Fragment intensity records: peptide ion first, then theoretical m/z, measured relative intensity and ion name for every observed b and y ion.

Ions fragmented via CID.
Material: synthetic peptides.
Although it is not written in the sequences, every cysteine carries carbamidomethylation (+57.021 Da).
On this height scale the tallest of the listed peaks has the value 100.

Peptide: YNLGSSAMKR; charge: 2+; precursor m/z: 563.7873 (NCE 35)
175.119	5	y1+
278.114	51	b2+
296.665	1	y5++
303.214	5	y2+
340.181	4	y6++
368.692	4	y7++
391.198	10	b3+
425.234	55	y8++
434.254	10	y3+
448.219	13	b4+
476.731	4	b9++
482.256	30	y9++
505.292	11	y4+
535.251	25	b5+
592.324	18	y5+
622.283	3	b6+
679.356	24	y6+
693.320	2	b7+
736.377	100	y7+
824.361	3	b8+
849.461	44	y8+
952.456	5	b9+
963.504	4	y9+

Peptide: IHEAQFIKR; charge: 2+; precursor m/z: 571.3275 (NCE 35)
175.119	4	y1+
226.119	1	b4++
251.150	39	b2+
282.187	1	y4++
290.148	1	b5++
303.214	3	y2+
346.216	1	y5++
380.193	22	b3+
416.298	3	y3+
446.256	3	y7++
451.230	3	b4+
514.785	99	y8++
563.366	24	y4+
579.289	1	b5+
691.425	11	y5+
726.357	5	b6+
762.462	40	y6+
839.441	9	b7+
891.505	100	y7+
967.536	5	b8+
1028.564	1	y8+

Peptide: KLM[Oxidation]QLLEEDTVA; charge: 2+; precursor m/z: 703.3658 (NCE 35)
290.171	1	y3+
372.228	1	b6++
389.222	2	b3+
405.198	2	y4+
517.280	1	b4+
534.241	3	y5+
558.784	1	b9++
609.308	46	b10++
630.364	5	b5+
658.842	100	b11++
663.283	9	y6+
743.448	14	b6+
776.367	3	y7+
872.491	6	b7+
889.451	1	y8+
1001.534	4	b8+
1017.510	1	y9+
1116.561	4	b9+
1164.545	1	y10+
1217.608	11	b10+

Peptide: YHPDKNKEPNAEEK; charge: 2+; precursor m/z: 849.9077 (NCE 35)
276.155	1	y2+
301.130	45	b2+
398.182	1	b3+
405.198	1	y3+
476.235	1	y4+
513.209	5	b4+
529.759	1	y9++
555.272	1	b9++
590.278	1	y5+
593.807	3	y10++
641.304	3	b5+
647.812	1	b11++
651.320	1	y11++
687.331	39	y6+
699.847	100	y12++
712.334	11	b12++
755.347	1	b6+
768.376	9	y13++
776.855	11	b13++
816.373	11	y7+
883.442	8	b7+
944.468	9	y8+
1012.485	10	b8+
1058.511	15	y9+
1109.537	1	b9+
1186.606	19	y10+
1223.580	2	b10+
1294.617	5	b11+
1301.633	2	y11+
1398.686	96	y12+
1423.660	6	b12+
1535.745	1	y13+
1552.703	1	b13+

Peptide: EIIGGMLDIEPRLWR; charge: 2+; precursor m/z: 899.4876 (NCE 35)
356.218	3	b3+
361.198	6	y2+
413.239	1	b4+
470.261	3	b5+
474.282	16	y3+
485.285	50	y7++
599.341	6	y9++
601.301	8	b6+
630.383	1	y4+
664.861	6	y10++
693.372	7	y11++
714.385	8	b7+
719.392	2	b13++
721.882	9	y12++
727.436	100	y5+
812.432	4	b14++
829.412	31	b8+
834.966	52	y14++
856.479	15	y6+
942.496	5	b9+
969.563	91	y7+
1071.539	14	b10+
1084.590	8	y8+
1168.592	1	b11+
1197.674	3	y9+
1324.693	6	b12+
1328.714	2	y10+
1385.736	1	y11+
1437.777	2	b13+
1442.757	4	y12+
1555.841	2	y13+
1623.856	15	b14+
1668.925	1	y14+

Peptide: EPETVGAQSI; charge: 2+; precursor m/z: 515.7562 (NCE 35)
219.134	39	y2+
227.103	4	b2+
347.193	31	y3+
356.145	4	b3+
418.230	9	y4+
457.193	63	b4+
475.251	100	y5+
556.261	62	b5+
574.320	19	y6+
613.283	5	b6+
675.367	10	y7+
684.320	43	b7+
804.410	3	y8+
812.378	92	b8+
899.411	52	b9+
901.463	2	y9+

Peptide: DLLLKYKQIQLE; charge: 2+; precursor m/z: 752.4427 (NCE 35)
229.118	34	b2+
261.145	9	y2+
342.202	89	b3+
389.203	16	y3+
455.286	36	b4+
461.256	1	y7++
502.287	9	y4+
525.303	6	y8++
558.345	7	b9++
581.845	25	y9++
583.381	9	b5+
622.374	40	b10++
630.346	16	y5+
638.387	41	y10++
678.916	41	b11++
694.929	43	y11++
746.445	13	b6+
758.441	11	y6+
874.540	26	b7+
921.504	100	y7+
1002.598	24	b8+
1049.599	66	y8+
1115.682	67	b9+
1162.683	22	y9+
1243.741	18	b10+
1275.767	80	y10+
1356.825	1	b11+

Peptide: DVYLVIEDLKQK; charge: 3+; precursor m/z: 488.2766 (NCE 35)
147.113	1	y1+
202.137	1	y3++
215.103	8	b2+
275.171	1	y2+
316.192	1	y5++
378.166	2	b3+
380.714	1	y6++
403.266	1	y3+
437.256	3	y7++
491.250	1	b4+
516.350	1	y4+
543.332	11	y9++
590.318	1	b5+
624.864	100	y10++
631.377	2	y5+
674.398	1	y11++
703.403	1	b6+
760.420	1	y6+
832.445	1	b7+
873.504	1	y7+
947.472	1	b8+
972.572	1	y8+

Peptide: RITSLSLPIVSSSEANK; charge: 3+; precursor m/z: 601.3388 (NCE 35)
186.124	1	b3++
231.121	1	y4++
261.156	5	y2+
270.192	1	b2+
286.182	1	b5++
318.153	1	y6++
329.698	1	b6++
332.193	4	y3+
361.669	1	y7++
371.240	1	b3+
386.240	5	b7++
411.204	6	y8++
434.766	22	b8++
458.272	1	b4+
461.235	12	y4+
491.308	28	b9++
516.272	100	y10++
540.842	47	b10++
548.267	20	y5+
571.356	6	b5+
572.814	6	y11++
584.358	32	b11++
616.330	1	y12++
627.874	7	b12++
635.299	26	y6+
658.388	8	b6+
671.390	8	b13++
672.872	2	y13++
716.388	2	y14++
722.332	44	y7+
735.912	8	b14++
771.430	84	b15++
771.472	84	b7+
821.400	23	y8+
823.454	2	y16++
828.452	19	b16++
868.525	1	b8+
934.484	4	y9+
981.609	12	b9+
1031.537	14	y10+
1080.678	1	b10+
1144.621	1	y11+
1167.710	1	b11+
1231.653	1	y12+
1254.742	1	b12+

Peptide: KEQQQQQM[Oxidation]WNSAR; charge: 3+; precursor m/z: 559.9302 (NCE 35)
175.119	3	y1+
224.119	1	y4++
246.156	4	y2+
258.145	6	b2+
317.159	9	y5++
321.664	10	b5++
333.188	24	y3+
385.693	47	b6++
386.203	47	b3+
390.677	21	y6++
447.231	55	y4+
449.723	42	b7++
454.706	32	y7++
514.262	60	b4+
518.735	40	y8++
523.240	71	b8++
582.764	27	y9++
616.280	44	b9++
633.310	100	y5+
642.321	29	b5+
646.794	33	y10++
673.301	20	b10++
710.823	12	y11++
716.817	7	b11++
752.336	7	b12++
770.379	27	b6+
775.344	2	y12++
780.346	58	y6+
898.438	11	b7+
908.404	18	y7+
1036.463	1	y8+
1045.473	7	b8+
1231.552	1	b9+

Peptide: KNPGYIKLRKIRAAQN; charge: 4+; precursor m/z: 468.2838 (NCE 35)
133.061	1	y1+
199.113	1	b4++
243.145	2	b2+
261.119	1	y2+
267.825	1	b7+++
280.151	1	y5++
305.520	1	b8+++
319.530	1	y8+++
332.156	1	y3+
336.693	1	y6++
337.187	1	b6++
340.198	1	b3+
357.554	1	b9+++
397.219	2	b4+
400.252	3	b10+++
401.235	2	b7++
403.194	3	y4+
437.617	5	y11+++
437.947	5	b11+++
478.791	1	y8++
489.981	2	b12+++
491.972	1	y12+++
510.979	4	y13+++
513.660	2	b13+++
535.333	12	y9++
535.827	12	b9++
537.339	1	b14+++
543.330	100	y14+++
559.295	2	y5+
560.283	9	b5+
580.025	43	b15+++
581.344	80	y15+++
599.381	11	y10++
599.875	11	b10++
655.923	5	y11++
656.417	5	b11++
672.379	2	y6+
673.367	3	b6+
734.467	1	b12++
737.454	3	y12++
765.965	4	y13++
800.474	1	y7+
801.462	1	b7+
805.504	7	b14++
814.491	1	y14++
869.534	1	b15++
956.575	1	y8+
1069.659	1	y9+

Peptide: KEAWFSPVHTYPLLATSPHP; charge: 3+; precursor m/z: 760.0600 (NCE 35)
219.111	1	y4++
253.130	3	y2+
258.134	3	b4++
258.145	3	b2+
305.153	1	y6++
329.182	2	b3+
350.182	7	y3+
375.184	1	b6++
418.237	3	y8++
437.214	5	y4+
466.764	12	y9++
473.245	1	b8++
515.261	7	b4+
538.262	8	y5+
541.775	27	b9++
548.295	4	y10++
592.298	38	b10++
598.819	5	y11++
609.299	20	y6+
662.330	10	b5+
667.349	11	y12++
673.830	41	b11++
716.883	16	y13++
722.356	46	b12++
722.383	46	y7+
749.362	13	b6+
765.409	3	y14++
778.898	10	b13++
808.925	11	y15++
835.440	30	b14++
835.467	30	y8+
846.414	2	b7+
870.959	15	b15++
882.459	14	y16++
932.520	100	y9+
945.483	20	b8+
964.999	8	b17++
975.499	12	y17++
1011.018	32	y18++
1013.525	5	b18++
1075.539	46	y19++
1082.055	8	b19++
1082.542	19	b9+
1095.583	20	y10+
1183.589	4	b10+
1196.631	11	y11+
1333.690	1	y12+
1346.653	7	b11+
1432.758	1	y13+
1529.811	1	y14+
1556.790	1	b13+
1669.874	1	b14+
1763.911	1	y16+

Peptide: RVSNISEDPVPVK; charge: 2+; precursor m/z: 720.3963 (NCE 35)
246.181	1	y2+
256.177	1	b2+
329.188	1	b6++
343.209	25	b3+
343.234	25	y3+
392.216	1	y7++
442.302	1	y4+
451.222	1	b8++
457.252	1	b4+
492.274	1	y9++
539.355	58	y5+
549.283	1	b10++
549.295	1	y10++
570.336	1	b5+
597.809	3	b11++
647.344	1	b12++
654.382	2	y6+
657.368	1	b6+
786.410	3	b7+
870.457	1	y8+
901.437	100	b8+
983.541	1	y9+
998.490	1	b9+
1097.559	31	b10+
1097.584	31	y10+
1184.616	1	y11+
1194.611	1	b11+
1283.684	1	y12+
1293.680	2	b12+